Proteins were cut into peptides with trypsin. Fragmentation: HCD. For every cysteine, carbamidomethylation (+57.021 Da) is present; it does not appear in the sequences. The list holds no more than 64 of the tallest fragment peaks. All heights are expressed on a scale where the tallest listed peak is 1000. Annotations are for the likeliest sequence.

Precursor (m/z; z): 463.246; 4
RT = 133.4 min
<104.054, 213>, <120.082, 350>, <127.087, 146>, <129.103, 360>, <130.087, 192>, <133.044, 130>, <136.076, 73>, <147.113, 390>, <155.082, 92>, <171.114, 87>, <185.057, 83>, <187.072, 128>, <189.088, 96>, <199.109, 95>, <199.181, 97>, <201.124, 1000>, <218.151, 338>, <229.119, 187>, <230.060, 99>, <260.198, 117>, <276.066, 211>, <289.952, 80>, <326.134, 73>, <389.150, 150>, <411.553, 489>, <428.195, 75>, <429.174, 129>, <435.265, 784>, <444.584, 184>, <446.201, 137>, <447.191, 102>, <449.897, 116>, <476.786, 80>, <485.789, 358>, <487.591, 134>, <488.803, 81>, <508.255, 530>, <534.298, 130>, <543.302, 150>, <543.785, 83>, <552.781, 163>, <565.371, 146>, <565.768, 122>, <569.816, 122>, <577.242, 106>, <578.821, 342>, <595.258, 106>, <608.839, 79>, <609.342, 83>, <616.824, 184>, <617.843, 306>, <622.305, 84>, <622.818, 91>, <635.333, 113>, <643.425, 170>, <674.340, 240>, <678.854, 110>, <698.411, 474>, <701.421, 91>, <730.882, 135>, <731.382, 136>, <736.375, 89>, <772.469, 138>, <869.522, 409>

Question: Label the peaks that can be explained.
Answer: y1 147.113 | y2 260.198 | y5 643.425 | y6 772.469 | y7 869.522 | y7 2+ 435.265 | y8 2+ 485.789 | y9 2+ 543.302 | y10 2+ 578.821 | b5 595.258 | y1-H2O 129.103 | y1-NH3 130.087 | y8-H2O 2+ 476.786 | y9-H2O 2+ 534.298 | y10-H2O 2+ 569.816 | b4-H2O 446.201 | b4-NH3 447.191 | b5-H2O 577.242 | immonium M 104.054 | immonium F 120.082

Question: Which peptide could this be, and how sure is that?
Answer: QSFTMVADTPENLRLK
ID confidence: near certain

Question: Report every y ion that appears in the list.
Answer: y1, y2, y5, y6, y7, y8, y9 and y10.